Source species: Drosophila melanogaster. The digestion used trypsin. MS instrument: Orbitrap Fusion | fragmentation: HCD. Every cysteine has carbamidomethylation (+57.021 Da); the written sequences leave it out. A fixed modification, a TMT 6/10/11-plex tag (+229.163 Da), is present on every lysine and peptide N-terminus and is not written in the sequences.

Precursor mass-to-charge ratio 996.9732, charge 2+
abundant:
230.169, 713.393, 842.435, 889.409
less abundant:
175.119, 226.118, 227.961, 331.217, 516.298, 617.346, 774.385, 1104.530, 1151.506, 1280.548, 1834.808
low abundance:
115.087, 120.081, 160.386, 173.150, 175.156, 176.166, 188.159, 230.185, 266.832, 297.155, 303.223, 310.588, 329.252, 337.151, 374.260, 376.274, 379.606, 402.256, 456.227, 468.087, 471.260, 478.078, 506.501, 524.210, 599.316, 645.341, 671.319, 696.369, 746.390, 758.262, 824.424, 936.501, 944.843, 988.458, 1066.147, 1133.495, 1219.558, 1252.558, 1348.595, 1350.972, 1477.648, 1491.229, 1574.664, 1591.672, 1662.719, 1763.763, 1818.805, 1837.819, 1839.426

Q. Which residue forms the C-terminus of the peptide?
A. R (arginine).

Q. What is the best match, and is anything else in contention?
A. TANEEDFDEPQALER
ID confidence: 0.99

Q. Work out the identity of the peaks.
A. 120.081 -> imm F, 175.119 -> y_1, 226.118 -> internal PQ, 230.169 -> whole tag, 297.155 -> internal PQA, 303.223 -> a_1, 331.217 -> b_1, 374.260 -> a_2, 402.256 -> b_2, 471.260 -> y_4-NH3, 516.298 -> b_3, 599.316 -> y_5-NH3, 617.346 -> a_4, 645.341 -> b_4, 696.369 -> y_6-NH3, 713.393 -> y_6, 746.390 -> a_5, 774.385 -> b_5, 824.424 -> y_7-H2O, 842.435 -> y_7, 889.409 -> b_6, 988.458 -> precursor-NH3^2, 1104.530 -> y_9, 1133.495 -> b_8-H2O, 1151.506 -> b_8, 1219.558 -> y_10, 1252.558 -> a_9, 1280.548 -> b_9, 1348.595 -> y_11, 1477.648 -> y_12, 1574.664 -> y_13-NH3, 1591.672 -> y_13, 1662.719 -> y_14, 1818.805 -> b_14

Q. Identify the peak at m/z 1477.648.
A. That's y_12 at m/z 1477.648, in other words the last 12 residues (EEDFDEPQALER), charge 1+.